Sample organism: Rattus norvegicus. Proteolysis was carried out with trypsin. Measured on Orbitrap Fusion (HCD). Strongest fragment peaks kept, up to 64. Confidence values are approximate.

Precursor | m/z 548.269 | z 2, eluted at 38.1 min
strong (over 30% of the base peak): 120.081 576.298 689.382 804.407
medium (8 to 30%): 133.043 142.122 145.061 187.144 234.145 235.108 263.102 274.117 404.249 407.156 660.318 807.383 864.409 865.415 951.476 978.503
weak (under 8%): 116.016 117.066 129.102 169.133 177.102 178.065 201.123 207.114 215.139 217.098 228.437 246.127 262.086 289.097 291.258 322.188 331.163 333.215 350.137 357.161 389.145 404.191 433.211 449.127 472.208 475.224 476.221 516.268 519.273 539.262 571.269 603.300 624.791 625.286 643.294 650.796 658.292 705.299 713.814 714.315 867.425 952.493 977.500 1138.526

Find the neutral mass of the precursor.
1094.523 Da, found by subtracting 1.00728 from the m/z and multiplying the difference by 2.

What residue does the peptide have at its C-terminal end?
Lysine, i.e. K.

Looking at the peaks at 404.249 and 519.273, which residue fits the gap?
gap=115.024; residue=aspartate (D); residue mass=115.027

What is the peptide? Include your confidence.
GSFDIGDAVSK
Probability correct: 99%

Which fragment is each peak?
117.066 (a2) | 120.081 (immonium F) | 129.102 (y1-H2O) | 145.061 (b2) | 207.114 (internal SF-CO) | 217.098 (internal SF-H2O) | 234.145 (y2) | 235.108 (internal SF) | 263.102 (internal FD) | 274.117 (b3-H2O) | 333.215 (y3) | 350.137 (internal SFD) | 389.145 (b4-H2O) | 404.249 (y4) | 407.156 (b4) | 433.211 (internal FDIG) | 519.273 (y5) | 539.262 (parent-H2O 2+) | 576.298 (y6) | 689.382 (y7) | 804.407 (y8) | 951.476 (y9)